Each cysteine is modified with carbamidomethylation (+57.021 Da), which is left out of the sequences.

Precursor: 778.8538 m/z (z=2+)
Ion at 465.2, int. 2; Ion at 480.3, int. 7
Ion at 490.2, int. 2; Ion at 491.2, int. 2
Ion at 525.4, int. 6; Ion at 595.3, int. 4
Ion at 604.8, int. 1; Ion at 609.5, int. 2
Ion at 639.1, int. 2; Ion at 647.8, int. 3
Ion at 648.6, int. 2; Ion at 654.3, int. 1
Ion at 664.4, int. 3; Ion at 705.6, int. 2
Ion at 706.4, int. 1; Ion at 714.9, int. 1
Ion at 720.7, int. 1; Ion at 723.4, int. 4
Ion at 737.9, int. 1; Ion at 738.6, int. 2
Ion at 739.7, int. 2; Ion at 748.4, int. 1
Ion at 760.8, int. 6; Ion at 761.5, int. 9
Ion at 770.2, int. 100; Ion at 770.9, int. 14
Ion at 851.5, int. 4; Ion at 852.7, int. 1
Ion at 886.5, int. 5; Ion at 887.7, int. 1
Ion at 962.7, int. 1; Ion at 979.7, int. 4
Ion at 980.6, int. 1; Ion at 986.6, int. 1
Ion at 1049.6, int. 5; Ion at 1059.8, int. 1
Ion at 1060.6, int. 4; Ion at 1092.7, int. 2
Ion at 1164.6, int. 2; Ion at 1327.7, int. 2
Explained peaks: 770.2 (precursor-H2O++) | 480.3 (y4) | 525.4 (y8++) | 1049.6 (y8) | 886.5 (y7) | 595.3 (y5) | 1060.6 (b8-NH3) | 723.4 (y6) | 664.4 (y10++) | 491.2 (b4-NH3)
Top candidate: QTYDYYKDTFGR (0.99)
Modifications: none
Elemental formula: C71H97N17O23
Theoretical neutral mass: 1555.6943 Da
Intensity explained: 64%
From protein: Neutral metalloproteinase (aur, A0A0H3KFC0)
Location: 284-295
Observed mass: 1555.693 Da
Order not fixed by the main ion series: Q1-T2, Y3-D4, T9-R12

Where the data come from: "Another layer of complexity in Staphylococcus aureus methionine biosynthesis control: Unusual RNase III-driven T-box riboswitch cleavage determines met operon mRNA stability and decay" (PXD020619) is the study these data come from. Taxon: Staphylococcus aureus subsp. aureus str. Newman. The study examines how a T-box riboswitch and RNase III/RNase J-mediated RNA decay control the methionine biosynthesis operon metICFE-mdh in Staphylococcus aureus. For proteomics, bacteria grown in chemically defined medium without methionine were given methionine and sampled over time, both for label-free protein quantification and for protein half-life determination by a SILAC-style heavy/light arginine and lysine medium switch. Sample details: strain: Newman; material: cells; medium: chemically defined medium without methionine; treatment: methionine addition after methionine deprivation; dose: 10 mM methionine; time: 240 min after methionine addition; method: Orbitrap Elite, label-free. Proteins were proteolysed with trypsin. The spectra were recorded with CID fragmentation. MS2 resolution: low (0.5 m/z tolerance).